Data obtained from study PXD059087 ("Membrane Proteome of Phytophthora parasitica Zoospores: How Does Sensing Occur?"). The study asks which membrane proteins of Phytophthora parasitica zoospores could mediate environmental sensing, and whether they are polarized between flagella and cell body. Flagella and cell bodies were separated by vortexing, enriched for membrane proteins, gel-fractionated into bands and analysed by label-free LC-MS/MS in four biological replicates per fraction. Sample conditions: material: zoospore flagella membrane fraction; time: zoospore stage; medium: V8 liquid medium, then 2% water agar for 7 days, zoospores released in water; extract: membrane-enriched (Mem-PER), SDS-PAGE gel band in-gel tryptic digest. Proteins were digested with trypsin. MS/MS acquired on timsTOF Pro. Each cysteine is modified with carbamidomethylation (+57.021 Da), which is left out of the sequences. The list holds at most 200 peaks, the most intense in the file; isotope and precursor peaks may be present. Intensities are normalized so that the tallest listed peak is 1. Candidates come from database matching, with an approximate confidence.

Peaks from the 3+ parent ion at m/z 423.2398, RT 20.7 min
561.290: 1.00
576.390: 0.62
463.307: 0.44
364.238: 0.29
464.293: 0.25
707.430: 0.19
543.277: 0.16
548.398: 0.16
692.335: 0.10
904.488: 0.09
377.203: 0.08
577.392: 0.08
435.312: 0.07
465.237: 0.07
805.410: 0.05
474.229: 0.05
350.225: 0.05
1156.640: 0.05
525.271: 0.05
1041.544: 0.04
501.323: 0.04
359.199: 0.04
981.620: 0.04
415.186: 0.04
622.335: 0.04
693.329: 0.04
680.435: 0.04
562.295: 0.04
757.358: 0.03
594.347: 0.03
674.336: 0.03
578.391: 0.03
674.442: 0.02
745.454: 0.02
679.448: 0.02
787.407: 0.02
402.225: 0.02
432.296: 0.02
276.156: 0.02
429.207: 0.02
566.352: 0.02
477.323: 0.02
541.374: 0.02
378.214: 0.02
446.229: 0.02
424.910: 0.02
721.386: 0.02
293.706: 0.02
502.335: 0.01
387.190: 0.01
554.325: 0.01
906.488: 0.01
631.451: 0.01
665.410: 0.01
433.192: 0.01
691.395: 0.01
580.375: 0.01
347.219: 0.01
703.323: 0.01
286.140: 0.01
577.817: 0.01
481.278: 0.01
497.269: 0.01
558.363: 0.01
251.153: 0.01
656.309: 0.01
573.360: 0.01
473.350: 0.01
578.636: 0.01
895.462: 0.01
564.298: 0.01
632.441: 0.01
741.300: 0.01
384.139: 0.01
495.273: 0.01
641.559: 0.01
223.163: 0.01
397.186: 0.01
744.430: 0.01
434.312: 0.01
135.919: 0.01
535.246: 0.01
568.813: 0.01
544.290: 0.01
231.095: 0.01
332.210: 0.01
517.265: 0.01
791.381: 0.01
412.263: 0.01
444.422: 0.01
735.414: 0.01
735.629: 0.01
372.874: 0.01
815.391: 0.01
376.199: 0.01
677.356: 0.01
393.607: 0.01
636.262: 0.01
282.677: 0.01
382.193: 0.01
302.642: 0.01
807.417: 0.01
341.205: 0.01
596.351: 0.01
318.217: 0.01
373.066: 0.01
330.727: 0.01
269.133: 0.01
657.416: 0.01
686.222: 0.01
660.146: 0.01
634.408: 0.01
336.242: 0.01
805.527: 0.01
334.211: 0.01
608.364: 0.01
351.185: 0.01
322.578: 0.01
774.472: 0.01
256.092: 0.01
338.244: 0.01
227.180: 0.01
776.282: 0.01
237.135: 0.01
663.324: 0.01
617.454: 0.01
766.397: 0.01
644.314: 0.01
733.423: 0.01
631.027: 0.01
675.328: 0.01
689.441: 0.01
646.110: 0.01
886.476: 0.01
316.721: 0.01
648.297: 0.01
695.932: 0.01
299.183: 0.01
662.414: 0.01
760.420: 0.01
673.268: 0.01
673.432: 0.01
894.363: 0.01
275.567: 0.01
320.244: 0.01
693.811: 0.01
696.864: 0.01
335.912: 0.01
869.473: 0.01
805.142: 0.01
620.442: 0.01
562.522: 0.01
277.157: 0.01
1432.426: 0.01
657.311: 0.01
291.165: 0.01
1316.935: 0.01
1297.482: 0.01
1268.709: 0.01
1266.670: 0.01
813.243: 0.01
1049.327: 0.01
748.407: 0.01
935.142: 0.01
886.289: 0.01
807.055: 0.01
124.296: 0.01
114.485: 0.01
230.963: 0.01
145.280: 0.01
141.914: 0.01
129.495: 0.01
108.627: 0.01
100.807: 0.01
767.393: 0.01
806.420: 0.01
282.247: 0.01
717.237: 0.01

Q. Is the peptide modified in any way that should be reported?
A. None to report.

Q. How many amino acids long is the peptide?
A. Its length is 11 residues.

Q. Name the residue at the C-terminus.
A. K (lysine).

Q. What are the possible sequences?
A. LLHVIMPSTEK (confidence 0.99)

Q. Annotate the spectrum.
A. 227.18 [b2], 237.14 [int(HV)], 251.15 [int(LH)], 276.16 [y2], 277.16 [y2 13C], 286.14 [int(PST)], 336.24 [a3], 359.20 [y3-H2O], 364.24 [b3], 377.20 [y3], 415.19 [int(PSTE)], 435.31 [a4], 446.23 [y4-H2O], 463.31 [b4], 543.28 [y5-H2O], 548.40 [a5], 561.29 [y5], 562.30 [y5 13C], 568.81 [y10-H2O++], 576.39 [b5], 577.39 [b5 13C], 577.82 [y10++], 578.39 [b5 13C2], 692.34 [y6], 707.43 [b6], 787.41 [y7-H2O], 805.41 [y7], 806.42 [y7 13C], 886.48 [y8-H2O], 904.49 [y8], 1041.54 [y9]

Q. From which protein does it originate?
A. Protein disulfide-isomerase (L914_20167, W2MA48), residues 290 to 300; number of other genes with the same peptide: 2.